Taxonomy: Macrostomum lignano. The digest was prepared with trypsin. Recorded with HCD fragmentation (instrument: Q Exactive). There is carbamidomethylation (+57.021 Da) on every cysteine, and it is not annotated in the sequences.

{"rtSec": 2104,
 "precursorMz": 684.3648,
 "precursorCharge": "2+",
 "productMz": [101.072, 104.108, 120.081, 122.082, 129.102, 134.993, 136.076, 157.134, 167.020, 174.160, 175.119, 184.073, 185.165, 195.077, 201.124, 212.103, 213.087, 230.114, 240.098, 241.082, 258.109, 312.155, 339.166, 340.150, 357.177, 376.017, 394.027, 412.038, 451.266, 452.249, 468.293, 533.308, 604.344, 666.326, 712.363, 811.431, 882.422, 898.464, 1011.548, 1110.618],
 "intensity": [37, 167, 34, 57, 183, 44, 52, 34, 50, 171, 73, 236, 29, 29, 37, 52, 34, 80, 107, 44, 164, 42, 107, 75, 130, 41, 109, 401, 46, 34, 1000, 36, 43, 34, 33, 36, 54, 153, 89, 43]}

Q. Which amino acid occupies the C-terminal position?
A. Arginine (R)

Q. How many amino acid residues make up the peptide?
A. 12 residues in total.

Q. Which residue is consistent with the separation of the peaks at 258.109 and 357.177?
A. It works out to 99.068, which fits valine (V) (residue mass 99.068).

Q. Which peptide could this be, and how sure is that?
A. QEVISVEDPPVR - very high, 99%

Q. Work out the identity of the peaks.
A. 175.119 is y1, 468.293 is y4, 712.363 is y6, 811.431 is y7, 898.464 is y8, 1011.548 is y9, 1110.618 is y10, 258.109 is b2, 357.177 is b3, 451.266 is y4-NH3, 240.098 is b2-H2O, 241.082 is b2-NH3, 339.166 is b3-H2O, 340.150 is b3-NH3, 452.249 is b4-H2O, 882.422 is b8-H2O, 101.072 is a1, 230.114 is a2, 201.124 is internal-IS, 213.087 is internal-DP

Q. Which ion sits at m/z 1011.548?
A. It is y9 at m/z 1011.548: the last 9 residues (ISVEDPPVR), charge 1+.

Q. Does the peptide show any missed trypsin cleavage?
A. None were missed.

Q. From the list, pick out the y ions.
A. y1, y4, y6, y7, y8, y9 and y10.